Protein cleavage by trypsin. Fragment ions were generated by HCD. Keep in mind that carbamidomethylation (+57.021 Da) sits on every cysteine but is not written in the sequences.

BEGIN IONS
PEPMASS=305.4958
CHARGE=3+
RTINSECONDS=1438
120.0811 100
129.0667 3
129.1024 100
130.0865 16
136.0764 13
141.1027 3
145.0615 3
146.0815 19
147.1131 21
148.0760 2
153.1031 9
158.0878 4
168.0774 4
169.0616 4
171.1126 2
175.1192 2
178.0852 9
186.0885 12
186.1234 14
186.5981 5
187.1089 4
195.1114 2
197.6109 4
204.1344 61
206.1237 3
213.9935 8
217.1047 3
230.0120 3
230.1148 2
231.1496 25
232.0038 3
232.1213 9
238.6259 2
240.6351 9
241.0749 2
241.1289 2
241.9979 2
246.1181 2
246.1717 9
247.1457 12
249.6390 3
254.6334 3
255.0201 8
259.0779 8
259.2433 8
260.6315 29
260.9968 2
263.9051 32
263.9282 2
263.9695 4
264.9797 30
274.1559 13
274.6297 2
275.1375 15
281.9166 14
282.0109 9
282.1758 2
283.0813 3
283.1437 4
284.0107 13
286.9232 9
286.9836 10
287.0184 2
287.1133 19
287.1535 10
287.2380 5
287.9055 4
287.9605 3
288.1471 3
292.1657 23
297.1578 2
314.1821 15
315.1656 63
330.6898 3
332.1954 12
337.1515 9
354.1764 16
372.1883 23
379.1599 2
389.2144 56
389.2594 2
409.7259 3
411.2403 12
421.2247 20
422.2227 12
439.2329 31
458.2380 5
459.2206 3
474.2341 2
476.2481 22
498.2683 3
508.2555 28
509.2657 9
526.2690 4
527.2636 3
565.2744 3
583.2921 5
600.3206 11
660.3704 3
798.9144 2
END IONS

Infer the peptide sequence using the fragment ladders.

The neutral mass calculated from the precursor m/z 305.4958 and charge 3+ is 913.466 Da.

y-ion ladder, read starting at the C-terminus, from H2O plus a proton (19.018):
y1 147.1131: +128.0953 = K
y2 204.1344: +57.0213 = G
y3 332.1954: +128.0610 = Q
y4 389.2144: +57.0190 = G
y5 476.2481: +87.0337 = S
Step from the last y ion to MH+: 438.22 = a gap of unknown composition

b series (read from the N-terminus; start 1.007, a proton):
b2 292.1657: +291.1584 = a mass that would fit K + Y
b3 439.2329: +147.0672 = F
b4 526.2690: +87.0361 = S
b5 583.2921: +57.0231 = G
The last b ion falls 313.17 short of MH+ minus water, which corresponds to a gap of unknown composition

So far the sequence reads (291.1584 Da)FSGQGK, with masses in place of the unread parts.

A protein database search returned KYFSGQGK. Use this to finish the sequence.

291.1584 = KY (calculated 291.158)
Total: 913.466 Da calculated, 913.466 Da from the precursor.

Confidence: 99%
Peak identities: 129.1024 y1-H2O+ | 120.0811 F immonium | 315.1656 y3-NH3+ | 204.1344 y2+ | 389.2144 y4+ | 439.2329 b3+ | 508.2555 b4-H2O+ | 372.1883 y4-NH3+ | 292.1657 b2+ | 476.2481 y5+ | 147.1131 y1+ | 421.2247 b3-H2O+ | 130.0865 y1-NH3+ | 275.1375 b2-NH3+ | 314.1821 y3-H2O+ | 186.1234 y2-H2O+ | 274.1559 b2-H2O+ | 136.0764 Y immonium | 332.1954 y3+ | 186.0885 GQ internal | 411.2403 a3+ | 186.5981 y4-NH3++ | 458.2380 y5-H2O+ | 583.2921 b5+ | 283.1437 b5-H2O++ | 187.1089 y2-NH3+ | 526.2690 b4+ | 158.0878 y3-NH3++ | 498.2683 a4+ | 145.0615 SG internal | 565.2744 b5-H2O+ | 254.6334 b4-H2O++ | 459.2206 y5-NH3+ | 230.1148 y5-NH3++ | 238.6259 y5++ | 195.1114 y4++